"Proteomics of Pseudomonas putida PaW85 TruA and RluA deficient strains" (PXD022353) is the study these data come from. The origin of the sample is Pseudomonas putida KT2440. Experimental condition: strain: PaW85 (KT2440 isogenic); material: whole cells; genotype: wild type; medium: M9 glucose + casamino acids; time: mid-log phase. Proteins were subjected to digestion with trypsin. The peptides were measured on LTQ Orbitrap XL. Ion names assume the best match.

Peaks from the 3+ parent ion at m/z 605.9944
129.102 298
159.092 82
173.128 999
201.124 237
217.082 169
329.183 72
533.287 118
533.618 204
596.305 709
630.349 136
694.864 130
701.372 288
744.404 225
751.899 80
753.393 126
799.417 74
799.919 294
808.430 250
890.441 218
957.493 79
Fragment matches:
173.128: a2
201.124: b2
329.183: b3
596.305: b6-H2O
630.349: y11++
694.864: y12++
744.404: y13++
753.393: y6
799.417: y14-H2O++
799.919: y14-NH3++
808.430: y14++
890.441: y7
Assignment: TVQVEGALKHTSYLNR
How sure: fairly confident, 90%
Modifications: none | Theoretical neutral mass: 1814.9639 Da | Intensity explained: 72% | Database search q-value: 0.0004 | Source protein: Chromosomal replication initiator protein DnaA (dnaA, P0A116) | Location: 158-173 | Taxon: Pseudomonas putida | Precursor neutral mass: 1814.961 Da | Stretches of unproven order: T1-V2, G6-K9, T11-R16